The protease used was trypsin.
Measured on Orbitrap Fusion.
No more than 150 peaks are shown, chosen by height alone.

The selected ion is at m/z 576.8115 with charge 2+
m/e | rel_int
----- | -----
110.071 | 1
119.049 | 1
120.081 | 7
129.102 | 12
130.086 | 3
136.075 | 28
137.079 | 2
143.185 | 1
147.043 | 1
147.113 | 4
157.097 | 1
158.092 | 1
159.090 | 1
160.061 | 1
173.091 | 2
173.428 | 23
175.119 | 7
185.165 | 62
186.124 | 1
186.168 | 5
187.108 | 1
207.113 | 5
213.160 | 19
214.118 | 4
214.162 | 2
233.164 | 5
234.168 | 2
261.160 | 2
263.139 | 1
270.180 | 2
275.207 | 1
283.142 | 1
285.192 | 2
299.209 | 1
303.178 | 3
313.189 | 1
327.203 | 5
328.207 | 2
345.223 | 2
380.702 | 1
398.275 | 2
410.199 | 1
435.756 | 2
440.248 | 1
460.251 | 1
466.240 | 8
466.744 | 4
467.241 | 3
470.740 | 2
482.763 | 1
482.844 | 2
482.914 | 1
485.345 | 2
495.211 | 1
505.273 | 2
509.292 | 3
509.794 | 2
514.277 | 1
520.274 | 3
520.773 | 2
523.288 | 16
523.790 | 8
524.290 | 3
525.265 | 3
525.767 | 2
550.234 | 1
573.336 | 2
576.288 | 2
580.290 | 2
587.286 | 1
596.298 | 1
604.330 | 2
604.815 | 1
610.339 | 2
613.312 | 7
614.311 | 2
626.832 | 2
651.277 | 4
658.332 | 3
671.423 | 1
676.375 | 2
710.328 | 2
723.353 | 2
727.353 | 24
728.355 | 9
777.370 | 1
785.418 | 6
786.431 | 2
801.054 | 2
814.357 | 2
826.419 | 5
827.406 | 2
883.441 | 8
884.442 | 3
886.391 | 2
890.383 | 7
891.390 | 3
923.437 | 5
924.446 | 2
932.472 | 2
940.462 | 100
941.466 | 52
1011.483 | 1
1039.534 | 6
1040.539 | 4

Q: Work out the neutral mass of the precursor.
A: In daltons, 1151.608, from (m/z − 1.00728) × 2.

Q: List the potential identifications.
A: LVGGVNFYQR
Est. probability: 99%

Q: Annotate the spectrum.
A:
y1: 175.119
y2: 303.178
y3: 466.240
y4: 613.312
y5: 727.353
y6: 826.419
y7: 883.441
y8: 940.462
y8 2+: 470.740
y9: 1039.534
y9 2+: 520.274
b2: 213.160
b3: 270.180
b4: 327.203
y1-NH3: 158.092
y5-NH3: 710.328
y8-NH3: 923.437
b6-NH3: 523.288
a2: 185.165
a4: 299.209
int VG-CO: 129.102
int VG: 157.097
int VN-CO: 186.124
int VN: 214.118
int VGGV: 313.189
imm(F): 120.081
imm(Y): 136.075
imm(Y) isotope: 137.079
a2 isotope: 186.168
b2 isotope: 214.162
b4 isotope: 328.207
y3 isotope: 467.241
y9 2+ isotope: 520.773
b6-NH3 isotope: 524.290
y4 isotope: 614.311
y5 isotope: 728.355
y7 isotope: 884.442
y8-NH3 isotope: 924.446
y8 isotope: 941.466
y9 isotope: 1040.539

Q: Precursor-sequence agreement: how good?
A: A theoretical m/z of 576.8116 puts the error at -0.3 ppm.

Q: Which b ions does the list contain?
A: b2, b3 and b4.